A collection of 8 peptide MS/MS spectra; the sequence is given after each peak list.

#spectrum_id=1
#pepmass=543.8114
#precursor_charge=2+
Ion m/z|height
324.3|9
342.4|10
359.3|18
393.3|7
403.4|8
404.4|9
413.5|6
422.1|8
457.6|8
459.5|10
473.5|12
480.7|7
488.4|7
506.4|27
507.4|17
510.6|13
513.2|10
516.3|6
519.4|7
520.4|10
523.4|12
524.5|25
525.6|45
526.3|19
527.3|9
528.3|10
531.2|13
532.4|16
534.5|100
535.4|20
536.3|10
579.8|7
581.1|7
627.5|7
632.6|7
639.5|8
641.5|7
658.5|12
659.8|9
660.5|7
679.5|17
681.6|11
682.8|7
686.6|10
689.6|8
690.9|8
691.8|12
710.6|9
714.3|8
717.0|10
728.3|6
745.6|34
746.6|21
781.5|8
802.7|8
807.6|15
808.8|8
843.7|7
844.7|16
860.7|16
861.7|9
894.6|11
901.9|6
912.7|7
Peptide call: ELVSLGEAIR
Estimated confidence: 0.99
Lower-ranked matches: none close
Elemental formula: C47H83N13O16
What each peak is: 324.3 -> b3-H2O+, 342.4 -> b3+, 359.3 -> y3+, 488.4 -> y4+, 524.5 -> b5-H2O+, 534.5 -> p-H2O++, 641.5 -> y6-NH3+, 658.5 -> y6+, 745.6 -> y7+, 746.6 -> y7+ isotope, 781.5 -> b8-H2O+, 844.7 -> y8+, 894.6 -> b9-H2O+, 912.7 -> b9+

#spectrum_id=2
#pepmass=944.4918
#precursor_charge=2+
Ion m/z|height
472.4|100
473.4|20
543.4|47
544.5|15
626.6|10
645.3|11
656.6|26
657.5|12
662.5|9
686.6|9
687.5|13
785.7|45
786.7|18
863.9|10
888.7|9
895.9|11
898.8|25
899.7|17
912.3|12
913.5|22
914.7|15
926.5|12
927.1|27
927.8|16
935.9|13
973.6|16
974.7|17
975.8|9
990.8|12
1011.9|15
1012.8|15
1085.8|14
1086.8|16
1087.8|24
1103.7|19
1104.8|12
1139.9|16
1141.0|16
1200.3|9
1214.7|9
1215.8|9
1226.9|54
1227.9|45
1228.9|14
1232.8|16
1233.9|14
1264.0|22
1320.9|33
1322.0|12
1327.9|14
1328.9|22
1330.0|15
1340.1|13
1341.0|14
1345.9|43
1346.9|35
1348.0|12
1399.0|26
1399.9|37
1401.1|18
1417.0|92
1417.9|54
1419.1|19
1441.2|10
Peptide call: GM(+15.99)ENTLSQLLELAPLDK
Estimated confidence: 0.99
Lower-ranked matches: none close
Elemental formula: C81H138N20O29S
What each peak is: 472.4 -> y4+, 473.4 -> y4+ isotope, 543.4 -> y5+, 544.5 -> y5+ isotope, 645.3 -> b6-NH3+, 656.6 -> y6+, 657.5 -> y6+ isotope, 662.5 -> b6+, 785.7 -> y7+, 786.7 -> y7+ isotope, 898.8 -> y8+, 899.7 -> y8+ isotope, 935.9 -> p-H2O++, 973.6 -> b9-NH3+, 990.8 -> b9+, 1011.9 -> y9+, 1085.8 -> b10-H2O+, 1086.8 -> b10-NH3+, 1103.7 -> b10+, 1104.8 -> b10+ isotope, 1139.9 -> y10+, 1214.7 -> b11-H2O+, 1215.8 -> b11-NH3+, 1226.9 -> y11+, 1227.9 -> y11+ isotope, 1232.8 -> b11+, 1233.9 -> b11+ isotope, 1327.9 -> b12-H2O+, 1328.9 -> b12-NH3+, 1330.0 -> b12-NH3+ isotope, 1340.1 -> y12+, 1345.9 -> b12+, 1346.9 -> b12+ isotope, 1399.0 -> b13-H2O+, 1399.9 -> b13-NH3+, 1401.1 -> b13-NH3+ isotope, 1417.0 -> b13+, 1417.9 -> b13+ isotope, 1441.2 -> y13+

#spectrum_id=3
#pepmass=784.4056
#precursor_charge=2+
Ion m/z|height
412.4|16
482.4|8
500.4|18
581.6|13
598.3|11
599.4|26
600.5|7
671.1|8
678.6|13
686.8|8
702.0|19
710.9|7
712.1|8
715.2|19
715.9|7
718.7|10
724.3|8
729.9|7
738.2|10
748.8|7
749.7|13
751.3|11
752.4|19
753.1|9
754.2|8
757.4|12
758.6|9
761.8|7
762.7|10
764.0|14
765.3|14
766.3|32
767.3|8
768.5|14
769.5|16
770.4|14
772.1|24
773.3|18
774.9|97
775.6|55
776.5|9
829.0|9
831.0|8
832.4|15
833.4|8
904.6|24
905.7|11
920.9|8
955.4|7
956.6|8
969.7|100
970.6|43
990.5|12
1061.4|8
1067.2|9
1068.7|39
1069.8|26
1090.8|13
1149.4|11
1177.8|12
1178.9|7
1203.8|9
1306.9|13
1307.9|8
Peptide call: VVDSVVPTGDYAFAK
Estimated confidence: 0.90
Lower-ranked matches: none close
Elemental formula: C72H110N16O23
What each peak is: 482.4 -> b5-H2O+, 500.4 -> b5+, 599.4 -> y5+ or b6+, 769.5 -> a8+, 775.6 -> p-H2O++, 969.7 -> y9+, 970.6 -> y9+ isotope, 1068.7 -> y10+, 1069.8 -> y10+ isotope, 1203.8 -> b12+

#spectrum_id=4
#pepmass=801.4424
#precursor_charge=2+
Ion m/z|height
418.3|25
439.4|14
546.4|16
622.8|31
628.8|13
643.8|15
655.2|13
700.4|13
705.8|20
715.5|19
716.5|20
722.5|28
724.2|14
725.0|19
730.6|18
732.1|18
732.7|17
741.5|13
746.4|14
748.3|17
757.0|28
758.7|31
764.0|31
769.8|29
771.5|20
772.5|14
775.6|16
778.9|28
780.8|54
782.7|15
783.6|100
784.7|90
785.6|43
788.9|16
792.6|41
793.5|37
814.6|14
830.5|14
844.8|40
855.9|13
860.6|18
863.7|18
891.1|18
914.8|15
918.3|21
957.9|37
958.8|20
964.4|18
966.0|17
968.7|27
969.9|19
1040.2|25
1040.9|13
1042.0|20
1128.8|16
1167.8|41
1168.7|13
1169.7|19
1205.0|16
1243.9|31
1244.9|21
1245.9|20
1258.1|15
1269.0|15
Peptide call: TPFEGLLELVEGAVK
Estimated confidence: 0.90
Lower-ranked matches: none close
Elemental formula: C74H120N16O23
What each peak is: 715.5 -> y7+, 758.7 -> b7+, 792.6 -> p-H2O++, 844.8 -> y8+, 957.9 -> y9+, 958.8 -> y9+ isotope

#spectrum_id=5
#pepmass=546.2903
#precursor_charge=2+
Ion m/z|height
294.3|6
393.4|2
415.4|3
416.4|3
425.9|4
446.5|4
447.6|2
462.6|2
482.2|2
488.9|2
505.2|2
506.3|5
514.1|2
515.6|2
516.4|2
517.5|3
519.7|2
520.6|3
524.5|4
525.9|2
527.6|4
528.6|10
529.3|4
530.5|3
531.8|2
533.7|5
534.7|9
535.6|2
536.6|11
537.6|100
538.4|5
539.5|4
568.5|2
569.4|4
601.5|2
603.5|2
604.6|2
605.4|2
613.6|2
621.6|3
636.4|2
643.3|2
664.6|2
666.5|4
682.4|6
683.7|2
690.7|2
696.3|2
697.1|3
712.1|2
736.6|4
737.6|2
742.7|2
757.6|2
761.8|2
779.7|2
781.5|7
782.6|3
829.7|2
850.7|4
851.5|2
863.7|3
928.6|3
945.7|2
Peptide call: QLNDDLVFK
Estimated confidence: 0.99
Lower-ranked matches: none close
Elemental formula: C49H78N12O16
What each peak is: 294.3 -> y2+, 537.6 -> p-H2O++, 569.4 -> b5-NH3+, 603.5 -> y5-H2O+, 621.6 -> y5+, 682.4 -> b6-NH3+, 736.6 -> y6+, 781.5 -> b7-NH3+, 782.6 -> b7-NH3+ isotope, 850.7 -> y7+, 851.5 -> y7+ isotope, 928.6 -> b8-NH3+

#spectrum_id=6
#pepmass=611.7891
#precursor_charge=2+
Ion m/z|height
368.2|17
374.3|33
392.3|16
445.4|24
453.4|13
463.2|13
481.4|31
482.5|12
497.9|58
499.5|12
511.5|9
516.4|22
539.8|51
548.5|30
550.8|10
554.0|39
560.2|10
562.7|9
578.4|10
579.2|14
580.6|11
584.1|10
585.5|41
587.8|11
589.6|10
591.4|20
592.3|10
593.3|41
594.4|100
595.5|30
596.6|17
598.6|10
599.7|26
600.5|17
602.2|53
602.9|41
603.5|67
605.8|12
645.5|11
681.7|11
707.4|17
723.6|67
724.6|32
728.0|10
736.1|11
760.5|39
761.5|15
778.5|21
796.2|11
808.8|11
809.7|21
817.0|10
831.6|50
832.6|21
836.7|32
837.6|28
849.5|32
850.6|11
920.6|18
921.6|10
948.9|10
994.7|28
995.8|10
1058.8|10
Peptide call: DLYADEAAAQR
Estimated confidence: 0.99
Lower-ranked matches: none close
Elemental formula: C51H79N15O20
What each peak is: 374.3 -> y3+, 392.3 -> b3+, 445.4 -> y4+ or b4-H2O+, 463.2 -> b4+, 497.9 -> y9++, 516.4 -> y5+, 578.4 -> b5+, 602.9 -> p-H2O++, 645.5 -> y6+, 707.4 -> b6+, 760.5 -> y7+, 761.5 -> y7+ isotope, 778.5 -> b7+, 831.6 -> y8+, 832.6 -> y8+ isotope, 849.5 -> b8+, 850.6 -> b8+ isotope, 920.6 -> b9+, 921.6 -> b9+ isotope, 994.7 -> y9+, 995.8 -> y9+ isotope

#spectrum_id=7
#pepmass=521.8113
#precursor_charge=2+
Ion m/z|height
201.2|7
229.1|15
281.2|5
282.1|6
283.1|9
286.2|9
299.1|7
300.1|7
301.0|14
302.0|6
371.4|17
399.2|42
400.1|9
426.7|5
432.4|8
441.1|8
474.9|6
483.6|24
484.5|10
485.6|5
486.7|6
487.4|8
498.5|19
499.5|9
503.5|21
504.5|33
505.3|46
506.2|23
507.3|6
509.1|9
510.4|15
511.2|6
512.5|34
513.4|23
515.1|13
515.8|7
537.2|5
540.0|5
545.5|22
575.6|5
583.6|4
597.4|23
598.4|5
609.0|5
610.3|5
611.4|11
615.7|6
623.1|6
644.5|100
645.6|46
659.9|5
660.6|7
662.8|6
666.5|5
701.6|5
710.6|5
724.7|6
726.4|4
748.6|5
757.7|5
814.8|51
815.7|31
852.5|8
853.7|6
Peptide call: DLGIVLDVAK
Estimated confidence: 0.99
Lower-ranked matches: none close
Elemental formula: C47H83N11O15
What each peak is: 229.1 -> b2+, 286.2 -> b3+, 371.4 -> a4+, 399.2 -> b4+, 400.1 -> b4+ isotope, 432.4 -> y4+, 498.5 -> b5+, 512.5 -> p-H2O++, 545.5 -> y5+, 611.4 -> b6+, 644.5 -> y6+, 645.6 -> y6+ isotope, 726.4 -> b7+, 757.7 -> y7+, 814.8 -> y8+, 815.7 -> y8+ isotope

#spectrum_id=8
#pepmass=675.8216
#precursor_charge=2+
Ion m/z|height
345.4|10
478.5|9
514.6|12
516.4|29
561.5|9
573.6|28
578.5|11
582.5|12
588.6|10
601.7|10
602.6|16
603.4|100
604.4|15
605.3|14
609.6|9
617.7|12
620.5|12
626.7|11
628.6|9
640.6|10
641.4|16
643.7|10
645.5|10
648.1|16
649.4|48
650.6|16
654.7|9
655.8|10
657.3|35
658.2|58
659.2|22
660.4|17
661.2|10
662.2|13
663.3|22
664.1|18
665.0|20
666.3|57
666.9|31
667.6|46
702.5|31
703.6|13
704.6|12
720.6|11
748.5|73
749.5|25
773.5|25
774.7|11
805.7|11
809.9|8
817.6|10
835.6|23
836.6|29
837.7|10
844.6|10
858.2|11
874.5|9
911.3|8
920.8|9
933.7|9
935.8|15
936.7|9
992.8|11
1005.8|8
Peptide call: MVFEAAVSPDER
Estimated confidence: 0.90
Lower-ranked matches: none close
Elemental formula: C58H91N15O20S
What each peak is: 516.4 -> y4+, 578.5 -> b5+, 603.4 -> y5+, 604.4 -> y5+ isotope, 649.4 -> b6+, 650.6 -> b6+ isotope, 666.9 -> p-H2O++, 702.5 -> y6+, 703.6 -> y6+ isotope, 748.5 -> b7+, 749.5 -> b7+ isotope, 773.5 -> y7+, 774.7 -> y7+ isotope, 835.6 -> b8+, 844.6 -> y8+

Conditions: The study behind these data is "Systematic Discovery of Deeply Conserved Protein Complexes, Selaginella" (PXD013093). The biological source of the sample is Selaginella moellendorffii. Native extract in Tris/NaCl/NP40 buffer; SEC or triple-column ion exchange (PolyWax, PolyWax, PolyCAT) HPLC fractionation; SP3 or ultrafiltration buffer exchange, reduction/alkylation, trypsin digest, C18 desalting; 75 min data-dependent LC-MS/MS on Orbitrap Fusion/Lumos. The proteins were cleaved with trypsin. The spectra were recorded on Orbitrap Fusion Lumos. Low-resolution MS/MS; allow 0.5 m/z on fragment masses.